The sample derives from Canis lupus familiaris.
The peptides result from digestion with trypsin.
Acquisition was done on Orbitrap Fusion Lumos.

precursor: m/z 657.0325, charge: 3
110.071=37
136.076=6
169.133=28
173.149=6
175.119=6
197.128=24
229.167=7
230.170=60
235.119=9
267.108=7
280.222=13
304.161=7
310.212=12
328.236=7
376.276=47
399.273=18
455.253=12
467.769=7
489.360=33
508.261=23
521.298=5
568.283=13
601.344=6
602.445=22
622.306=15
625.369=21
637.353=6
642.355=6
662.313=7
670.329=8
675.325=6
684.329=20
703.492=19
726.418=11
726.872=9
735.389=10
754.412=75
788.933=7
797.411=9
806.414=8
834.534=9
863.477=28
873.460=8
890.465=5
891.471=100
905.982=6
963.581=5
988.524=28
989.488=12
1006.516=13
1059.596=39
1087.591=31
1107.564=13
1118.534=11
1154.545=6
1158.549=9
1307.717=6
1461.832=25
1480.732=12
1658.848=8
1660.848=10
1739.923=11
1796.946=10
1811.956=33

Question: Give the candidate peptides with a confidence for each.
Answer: (tmt)-YDNLRDEMTIIK(tmt) (prob. 0.99)

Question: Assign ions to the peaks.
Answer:
* 136.076 = imm Y
* 230.170 = intact tag
* 376.276 = y1
* 489.360 = y2
* 508.261 = b2
* 568.283 = b7 2+
* 602.445 = y3
* 622.306 = b3
* 675.325 = b9-H2O 2+
* 684.329 = b9 2+
* 703.492 = y4
* 735.389 = b4
* 788.933 = y11 2+
* 797.411 = b11 2+
* 834.534 = y5
* 963.581 = y6
* 989.488 = b6-NH3
* 1006.516 = b6
* 1118.534 = b7-NH3
* 1461.832 = y10
* 1480.732 = b10